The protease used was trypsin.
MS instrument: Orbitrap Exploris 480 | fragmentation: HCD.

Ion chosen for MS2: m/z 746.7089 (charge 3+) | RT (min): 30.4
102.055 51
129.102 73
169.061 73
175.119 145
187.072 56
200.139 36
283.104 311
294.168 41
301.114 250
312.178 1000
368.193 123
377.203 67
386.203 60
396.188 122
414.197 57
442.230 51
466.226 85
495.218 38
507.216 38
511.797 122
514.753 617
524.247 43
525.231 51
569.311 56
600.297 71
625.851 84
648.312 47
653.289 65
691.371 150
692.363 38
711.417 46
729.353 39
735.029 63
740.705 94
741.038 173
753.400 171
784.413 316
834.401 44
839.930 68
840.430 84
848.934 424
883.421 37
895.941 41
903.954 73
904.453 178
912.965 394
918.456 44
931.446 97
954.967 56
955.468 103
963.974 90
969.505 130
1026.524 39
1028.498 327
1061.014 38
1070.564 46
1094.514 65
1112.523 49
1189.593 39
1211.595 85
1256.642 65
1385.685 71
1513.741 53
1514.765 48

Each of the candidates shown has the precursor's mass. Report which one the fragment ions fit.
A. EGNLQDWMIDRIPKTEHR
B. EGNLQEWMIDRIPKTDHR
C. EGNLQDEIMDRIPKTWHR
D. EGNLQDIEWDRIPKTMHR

B
Series b and y, matched ions: 10 for A, 17 for B, 10 for C and 10 for D.

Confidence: 99%
Assigned peaks: a1 (102.06) | b2-H2O (169.06) | y1 (175.12) | b2 (187.07) | b3-H2O (283.10) | y2-H2O (294.17) | b3 (301.11) | y2 (312.18) | y6^2 (377.20) | a4 (386.20) | b4-H2O (396.19) | b4 (414.20) | internal PKTD (442.23) | y8^2 (511.80) | b5-H2O (524.25) | b5-NH3 (525.23) | y9^2 (569.31) | y10^2 (625.85) | b6-H2O (653.29) | y11^2 (691.37) | parent-H2O^3 (740.71) | parent-NH3^3 (741.04) | y6 (753.40) | y12^2 (784.41) | y13-H2O^2 (839.93) | y13-H2O^2+i (840.43) | y13^2 (848.93) | y14-H2O^2 (903.95) | y14-NH3^2 (904.45) | y14^2 (912.97) | b16-H2O^2 (954.97) | b16-NH3^2 (955.47) | b16^2 (963.97) | y15^2 (969.51) | y16^2 (1026.52)
Likely co-fragmented peptide: GKGEDIPADAGTVPPWMTPSGR/3 at m/z 747.03, with b6 (600.30) | y6 (648.31) | b9 (883.42) | y8 (931.45) | y9 (1028.50) | b12 (1112.52) | b13 (1211.60)